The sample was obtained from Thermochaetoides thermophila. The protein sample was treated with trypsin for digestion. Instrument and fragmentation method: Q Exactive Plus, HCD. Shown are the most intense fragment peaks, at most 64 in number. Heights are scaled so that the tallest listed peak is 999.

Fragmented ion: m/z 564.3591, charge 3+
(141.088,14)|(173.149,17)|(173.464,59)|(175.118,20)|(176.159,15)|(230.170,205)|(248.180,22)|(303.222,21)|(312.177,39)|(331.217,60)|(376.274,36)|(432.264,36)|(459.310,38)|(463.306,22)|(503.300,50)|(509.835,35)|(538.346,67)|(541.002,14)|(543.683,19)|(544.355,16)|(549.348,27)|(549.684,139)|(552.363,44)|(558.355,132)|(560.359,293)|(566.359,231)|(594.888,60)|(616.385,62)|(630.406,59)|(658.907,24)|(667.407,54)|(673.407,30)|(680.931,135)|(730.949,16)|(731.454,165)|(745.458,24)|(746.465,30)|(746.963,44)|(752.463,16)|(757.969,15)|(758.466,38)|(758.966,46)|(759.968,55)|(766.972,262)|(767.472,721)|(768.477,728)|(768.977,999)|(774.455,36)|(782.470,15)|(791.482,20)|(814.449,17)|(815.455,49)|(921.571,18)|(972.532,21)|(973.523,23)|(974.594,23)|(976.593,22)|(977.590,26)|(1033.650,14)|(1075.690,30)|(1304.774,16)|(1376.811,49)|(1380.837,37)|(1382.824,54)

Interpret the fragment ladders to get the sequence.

Given a precursor m/z of 564.3591 and a charge of 3+, the neutral mass equals 1690.055 Da.

Take water plus a proton (19.018) as the start and read the y series from the C-terminus:
y1 376.274: +357.256 = K(+229.16)
y2 463.306: +87.032 = S
y3 560.359: +97.053 = P
y(n) 1075.690: +515.331 = a gap (residues unknown)
Delta (MH+ - last y): 615.37 = a gap (residues unknown)

Here is the b series, read from the N-terminus and starting from a proton (1.007):
b1 331.217: +330.210 = T with the terminal +229.16
b2 432.264: +101.047 = T
b3 503.300: +71.036 = A
b4 616.385: +113.085 = L/I
b5 673.407: +57.022 = G
b6 774.455: +101.048 = T

Between the cleavages of b 774.455 and y 560.359, by the precursor mass: 357.26 = K(+229.16)

[+229.1629]-TTALGTK[+229.1629]PSK[+229.1629], calculated mass 1690.060 Da, is the peptide that was matched. Caveat: nothing in these steps tells L from I.

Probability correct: 99%
Peak annotations:
230.170,intact tag
303.222,a1
331.217,b1
376.274,y1
432.264,b2
459.310,y4²⁺
463.306,y2
503.300,b3
509.835,y5²⁺
538.346,y6²⁺
558.355,parent-H2O³⁺
560.359,y3
566.359,b7²⁺
594.888,y7²⁺
616.385,b4
630.406,y8²⁺
673.407,b5
680.931,y9²⁺
774.455,b6
1075.690,y6